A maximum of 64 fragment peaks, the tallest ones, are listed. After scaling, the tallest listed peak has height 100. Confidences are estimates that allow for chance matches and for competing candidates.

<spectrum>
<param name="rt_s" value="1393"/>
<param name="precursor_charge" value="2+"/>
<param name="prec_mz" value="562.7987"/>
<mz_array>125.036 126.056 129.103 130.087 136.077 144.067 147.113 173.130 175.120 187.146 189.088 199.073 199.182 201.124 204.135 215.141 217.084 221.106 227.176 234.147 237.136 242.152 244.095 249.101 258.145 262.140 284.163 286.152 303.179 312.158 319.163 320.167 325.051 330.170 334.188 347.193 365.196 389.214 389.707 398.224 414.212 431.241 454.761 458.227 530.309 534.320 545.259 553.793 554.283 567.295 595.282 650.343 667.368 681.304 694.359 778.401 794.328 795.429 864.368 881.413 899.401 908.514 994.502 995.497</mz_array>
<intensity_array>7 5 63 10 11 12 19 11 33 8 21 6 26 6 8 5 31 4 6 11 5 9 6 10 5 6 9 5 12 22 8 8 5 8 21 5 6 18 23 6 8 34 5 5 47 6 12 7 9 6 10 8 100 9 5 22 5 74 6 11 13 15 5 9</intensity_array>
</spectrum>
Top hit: DTIQHVQQR
How sure: near certain, 99%
Modifications: none
Elemental formula: C46H77N17O16
Cleavages seen: 7 of 8
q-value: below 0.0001
Annotation:
667.37: y5
795.43: y6
530.31: y4
431.24: y3
175.12: y1
217.08: b2
389.71: y6-NH3^2+
778.40: y6-NH3
312.16: b3-H2O
189.09: a2
334.19: y5^2+
908.51: y7
303.18: y2
595.28: b5
554.28: precursor-NH3^2+
242.15: internal IQ
187.15: internal TI-CO
330.17: b3
414.21: y3-NH3
650.34: y5-NH3
553.79: precursor-H2O^2+
365.20: internal QHV
199.07: b2-H2O
567.30: a5
215.14: internal TI
286.15: y2-NH3
694.36: b6
454.76: y7^2+
237.14: internal HV
458.23: b4

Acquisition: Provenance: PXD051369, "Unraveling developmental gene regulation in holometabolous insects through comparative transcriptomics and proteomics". Origin (species): Bombyx mori. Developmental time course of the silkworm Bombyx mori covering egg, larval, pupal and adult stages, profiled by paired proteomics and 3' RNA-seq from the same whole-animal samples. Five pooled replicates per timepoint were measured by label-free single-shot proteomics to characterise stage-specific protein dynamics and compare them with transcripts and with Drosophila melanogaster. Sample details: material: whole animal; time: egg, freshly laid (white); stage: egg. The proteins had been digested by trypsin. MS/MS on Orbitrap Exploris 480, fragmentation by HCD.